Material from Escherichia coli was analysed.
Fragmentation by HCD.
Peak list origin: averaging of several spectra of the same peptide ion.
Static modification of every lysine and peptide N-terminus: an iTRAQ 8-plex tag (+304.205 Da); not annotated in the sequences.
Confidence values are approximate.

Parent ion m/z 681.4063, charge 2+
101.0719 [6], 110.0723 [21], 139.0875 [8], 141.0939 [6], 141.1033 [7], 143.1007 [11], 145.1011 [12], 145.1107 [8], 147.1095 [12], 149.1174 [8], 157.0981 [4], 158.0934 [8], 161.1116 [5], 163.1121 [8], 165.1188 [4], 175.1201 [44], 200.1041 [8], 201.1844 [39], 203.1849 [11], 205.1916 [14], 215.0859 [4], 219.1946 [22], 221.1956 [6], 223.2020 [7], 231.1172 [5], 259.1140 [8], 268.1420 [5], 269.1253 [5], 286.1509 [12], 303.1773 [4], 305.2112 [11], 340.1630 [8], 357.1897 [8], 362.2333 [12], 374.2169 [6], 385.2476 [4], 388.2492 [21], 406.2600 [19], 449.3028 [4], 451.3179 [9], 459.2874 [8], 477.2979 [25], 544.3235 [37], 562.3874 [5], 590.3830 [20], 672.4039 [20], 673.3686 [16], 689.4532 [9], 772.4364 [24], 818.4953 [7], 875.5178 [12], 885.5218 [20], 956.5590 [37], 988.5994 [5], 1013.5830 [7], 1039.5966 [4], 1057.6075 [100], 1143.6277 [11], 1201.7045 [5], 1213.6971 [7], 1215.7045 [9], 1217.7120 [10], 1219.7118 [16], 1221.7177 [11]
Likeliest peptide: TAIVEGLAQR, probability 0.99
Modified residues: only the fixed ones | Calculated monoisotopic mass: 1360.7981 Da | Intensity explained: 44% | Cleavages seen: 9 of 9 | Source protein: Chaperone protein ClpB (clpB, P63284) | Location: 213-222
Fragment ions:
101.0719 [6] imm(Q), 110.0723 [21] unknown, 139.0875 [8] unknown, 141.0939 [6] unknown, 141.1033 [7] unknown, 143.1007 [11] unknown, 145.1011 [12] unknown, 145.1107 [8] unknown, 147.1095 [12] unknown, 149.1174 [8] unknown, 157.0981 [4] unknown, 158.0934 [8] y1-NH3, 161.1116 [5] unknown, 163.1121 [8] unknown, 165.1188 [4] unknown, 175.1201 [44] y1, 200.1041 [8] internal AQ, 201.1844 [39] unknown, 203.1849 [11] unknown, 205.1916 [14] unknown, 215.0859 [4] unknown, 219.1946 [22] unknown, 221.1956 [6] unknown, 223.2020 [7] unknown, 231.1172 [5] unknown, 259.1140 [8] unknown, 268.1420 [5] unknown, 269.1253 [5] unknown, 286.1509 [12] y2-NH3, 303.1773 [4] y2, 305.2112 [11] intact tag, 340.1630 [8] unknown, 357.1897 [8] y3-NH3, 362.2333 [12] unknown, 374.2169 [6] y3, 385.2476 [4] unknown, 388.2492 [21] unknown, 406.2600 [19] b1, 449.3028 [4] a2, 451.3179 [9] unknown, 459.2874 [8] b2-H2O, 477.2979 [25] b2, 544.3235 [37] y5, 562.3874 [5] a3, 590.3830 [20] b3, 672.4039 [20] precursor-H2O²⁺, 673.3686 [16] y6, 689.4532 [9] b4, 772.4364 [24] y7, 818.4953 [7] b5, 875.5178 [12] b6, 885.5218 [20] y8, 956.5590 [37] y9, 988.5994 [5] b7, 1013.5830 [7] unknown, 1039.5966 [4] unknown, 1057.6075 [100] unknown, 1143.6277 [11] unknown, 1201.7045 [5] unknown, 1213.6971 [7] unknown, 1215.7045 [9] unknown, 1217.7120 [10] unknown, 1219.7118 [16] unknown, 1221.7177 [11] unknown